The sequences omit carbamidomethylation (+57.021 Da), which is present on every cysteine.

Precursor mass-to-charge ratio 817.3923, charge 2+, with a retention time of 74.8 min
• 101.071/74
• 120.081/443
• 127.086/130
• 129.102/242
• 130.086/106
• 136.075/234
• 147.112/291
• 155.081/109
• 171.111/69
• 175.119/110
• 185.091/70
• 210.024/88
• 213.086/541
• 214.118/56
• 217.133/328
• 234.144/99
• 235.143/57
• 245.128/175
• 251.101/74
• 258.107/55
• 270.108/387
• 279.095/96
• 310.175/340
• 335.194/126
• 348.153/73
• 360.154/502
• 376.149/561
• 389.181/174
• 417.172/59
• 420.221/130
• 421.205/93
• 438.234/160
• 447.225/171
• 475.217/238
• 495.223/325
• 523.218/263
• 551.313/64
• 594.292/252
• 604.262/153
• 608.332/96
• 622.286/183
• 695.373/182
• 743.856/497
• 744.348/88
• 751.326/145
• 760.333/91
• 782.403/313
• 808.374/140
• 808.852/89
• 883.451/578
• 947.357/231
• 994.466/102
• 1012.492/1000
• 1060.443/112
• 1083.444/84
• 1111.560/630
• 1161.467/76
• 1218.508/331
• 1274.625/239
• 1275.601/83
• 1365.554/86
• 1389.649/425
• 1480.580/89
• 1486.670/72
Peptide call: FPDYVETSSGLQYK
Certainty: firm
Also possible: none
Theoretical neutral mass: 1632.7672 Da
Error: +1.8 ppm
Explained intensity: 75%
Backbone bonds with an ion: 13 of 13
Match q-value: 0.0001
Precursor neutral mass: 1632.770 Da
Residues the ladder does not order: none
Annotation: imm(Q) (101.071), imm(F) (120.081), y1-H2O (129.102), y1-NH3 (130.086), imm(Y) (136.075), y1 (147.112), GL internal (171.111), PD-CO internal (185.091), PD internal (213.086), a2 (217.133), b2 (245.128), DY-CO internal (251.101), DY internal (279.095), y2 (310.175), b3 (360.154), PDY internal (376.149), y3-H2O (420.221), y3-NH3 (421.205), y3 (438.234), PDYV internal (475.217), a4 (495.223), b4 (523.218), y4 (551.313), a5 (594.292), PDYVE internal (604.262), y5 (608.332), b5 (622.286), y6 (695.373), y13^2+ (743.856), b6 (751.326), y7 (782.403), y8 (883.451), y9 (1012.492), y10 (1111.560), y11 (1274.625), y12 (1389.649)

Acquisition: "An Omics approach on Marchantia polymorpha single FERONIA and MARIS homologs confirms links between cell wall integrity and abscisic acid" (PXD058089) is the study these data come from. The analysed material came from Marchantia polymorpha. Recorded for this sample: run type: fraction series; material: thallus with rhizoids; pooled conditions: Tak-1, Tak-2, Mpfer-1, Mpmri-1; extract: strong cation exchange fractionation; fraction: SCX fraction 6. Proteolysis: trypsin. MS2 spectra: HCD, acquired on Q Exactive Plus.